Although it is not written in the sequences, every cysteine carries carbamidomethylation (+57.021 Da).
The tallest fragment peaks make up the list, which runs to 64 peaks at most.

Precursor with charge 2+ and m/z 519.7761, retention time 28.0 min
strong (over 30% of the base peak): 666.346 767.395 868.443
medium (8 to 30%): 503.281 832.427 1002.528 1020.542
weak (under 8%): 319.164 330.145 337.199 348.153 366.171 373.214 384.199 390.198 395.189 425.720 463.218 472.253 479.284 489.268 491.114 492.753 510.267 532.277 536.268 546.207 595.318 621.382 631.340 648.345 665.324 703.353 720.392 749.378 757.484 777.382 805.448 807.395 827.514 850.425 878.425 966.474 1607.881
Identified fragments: y3 = 319.164, y4 = 390.198, y5 = 503.281, y6 = 666.346, y7 = 767.395, y7++ = 384.199, y8 = 868.443, b4 = 373.214, b5 = 536.268, b7 = 720.392, y6-H2O = 648.345, y7-H2O = 749.378, y8-H2O = 850.425, y8-H2O++ = 425.720, b6-H2O = 631.340, internal YLAD = 463.218
Likeliest peptide: GITTYLADGK
Match probability: 99%
Modified residues: none
Elemental formula: C46H75N11O16
Calculated mass: 1037.5393 Da
Matched intensity: 77%
Neutral mass: 1037.538 Da
Peptide ends: one end was not made by the enzyme
Order not fixed by the main ion series: G1-I2, D8-K10

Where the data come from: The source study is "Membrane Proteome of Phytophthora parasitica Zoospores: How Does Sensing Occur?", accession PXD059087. The material is from Phytophthora nicotianae. The sample: material: zoospore cell body membrane fraction; time: zoospore stage; medium: V8 liquid medium, then 2% water agar for 7 days, zoospores released in water; extract: membrane-enriched (Mem-PER), SDS-PAGE gel band in-gel tryptic digest. Digestion protease: trypsin. Analysis was carried out on timsTOF Pro.